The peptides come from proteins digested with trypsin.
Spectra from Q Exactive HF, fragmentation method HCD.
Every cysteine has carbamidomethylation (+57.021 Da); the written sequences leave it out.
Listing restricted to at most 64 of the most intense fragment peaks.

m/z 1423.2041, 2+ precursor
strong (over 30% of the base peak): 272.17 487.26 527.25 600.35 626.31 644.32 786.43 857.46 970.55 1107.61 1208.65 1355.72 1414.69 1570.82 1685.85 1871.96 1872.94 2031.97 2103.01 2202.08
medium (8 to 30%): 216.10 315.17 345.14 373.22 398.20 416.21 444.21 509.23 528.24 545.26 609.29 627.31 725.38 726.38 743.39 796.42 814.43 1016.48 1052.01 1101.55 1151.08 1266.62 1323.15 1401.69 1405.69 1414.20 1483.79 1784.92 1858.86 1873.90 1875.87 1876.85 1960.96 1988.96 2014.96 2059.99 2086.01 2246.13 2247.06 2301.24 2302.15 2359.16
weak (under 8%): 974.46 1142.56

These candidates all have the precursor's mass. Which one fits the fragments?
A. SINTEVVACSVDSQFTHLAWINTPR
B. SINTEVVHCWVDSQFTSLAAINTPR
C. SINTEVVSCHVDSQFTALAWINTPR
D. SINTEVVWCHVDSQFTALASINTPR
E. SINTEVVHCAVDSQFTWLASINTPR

SINTEVVACSVDSQFTHLAWINTPR, option A.

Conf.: 99%
Fragment assignments: int. NT 216.10, y2 272.17, b3 315.17, int. NTE 345.14, y3 373.22, b4-H2O 398.20, b4 416.21, int. NTEV 444.21, y4 487.26, b5-H2O 527.25, b5 545.26, y5 600.35, b6-H2O 626.31, b6-NH3 627.31, b6 644.32, b7-H2O 725.38, b7-NH3 726.38, b7 743.39, y6 786.43, b8-H2O 796.42, b8 814.43, y7 857.46, y8 970.55, b9 974.46, y17^2+ 1016.48, y18^2+ 1052.01, y19^2+ 1101.55, y9 1107.61, b11-H2O 1142.56, y20^2+ 1151.08, y10 1208.65, y23^2+ 1323.15, y11 1355.72, precursor-H2O^2+ 1414.20, precursor-NH3^2+ 1414.69, y12 1483.79, y13 1570.82, y14 1685.85, y15 1784.92, y16 1871.96, b17 1875.87, a18 1960.96, b18 1988.96, y17-NH3 2014.96, y17 2031.97, b19 2059.99, y18 2103.01, y19 2202.08, b21 2359.16